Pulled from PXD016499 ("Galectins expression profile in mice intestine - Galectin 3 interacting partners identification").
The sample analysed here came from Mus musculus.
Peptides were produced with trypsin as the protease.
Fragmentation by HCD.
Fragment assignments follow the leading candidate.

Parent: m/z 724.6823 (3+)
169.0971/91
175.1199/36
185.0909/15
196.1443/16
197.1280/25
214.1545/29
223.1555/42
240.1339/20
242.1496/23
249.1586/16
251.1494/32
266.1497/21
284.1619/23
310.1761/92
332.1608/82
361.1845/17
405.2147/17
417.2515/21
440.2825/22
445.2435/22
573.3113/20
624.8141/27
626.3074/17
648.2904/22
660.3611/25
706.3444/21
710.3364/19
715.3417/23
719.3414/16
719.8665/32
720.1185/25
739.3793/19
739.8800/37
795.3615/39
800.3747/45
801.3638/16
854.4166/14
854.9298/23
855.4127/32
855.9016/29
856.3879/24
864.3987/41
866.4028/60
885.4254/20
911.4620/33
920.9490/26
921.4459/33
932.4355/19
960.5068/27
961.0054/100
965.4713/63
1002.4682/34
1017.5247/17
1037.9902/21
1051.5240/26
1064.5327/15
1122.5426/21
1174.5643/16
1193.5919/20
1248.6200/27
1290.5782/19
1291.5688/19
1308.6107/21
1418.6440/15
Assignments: 310.1761 = y2 +YK, 710.3364 = y5 +RED, 1051.5240 = y8 +NNL, 1122.5426 = y9 +A, 1193.5919 = y10 +A, 1308.6107 = y11 +D, 800.3747 = y13^2 +YQ, 864.3987 = y14^2 +Q, 920.9490 = y15^2 +L, 1002.4682 = y16^2 +Y, 1037.9902 = y17^2 +A, 169.0971 = b2 +PA, 332.1608 = b3 +Y, 445.2435 = b4 +L, 573.3113 = b5 +Q, 1291.5688 = y11-NH3, 1418.6440 = y12-H2O, 855.4127 = y14-H2O^2, 855.9016 = y14-NH3^2, 719.3414 = b6-NH3, 417.2515 = a4, 405.2147 = int YLQ, 921.4459 = y15^2 isotope
Leading candidate: PAYLQYQDAANNLREDYK
Certainty: almost certain
Also possible: none in contention
Theoretical neutral mass: 2171.0283 Da
Cleavages seen: 11 of 17
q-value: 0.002
Source protein: Protein disulfide-isomerase A4 (Pdia4, P08003)
Taxon: Mus musculus
Termini: one end was not made by the enzyme
Stretches of unproven order: Y6-Q7, N11-L13, R14-D16, Y17-K18